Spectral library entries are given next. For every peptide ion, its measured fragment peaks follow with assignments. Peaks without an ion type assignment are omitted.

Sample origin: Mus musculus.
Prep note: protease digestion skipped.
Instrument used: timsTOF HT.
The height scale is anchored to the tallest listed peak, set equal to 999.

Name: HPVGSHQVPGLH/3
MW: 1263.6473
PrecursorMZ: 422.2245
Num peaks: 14
316.175 441 b3-H2O
326.180 293 y3
365.193 381 int HQV
394.209 265 y7++
405.227 399 y4-H2O
450.248 917 a5
460.228 514 b5-H2O
478.244 655 b5
522.303 999 y5
564.299 635 y11++
597.290 781 b6-H2O
615.301 693 b6
725.341 267 b7-H2O
842.425 395 b8
Estimated confidence: 0.99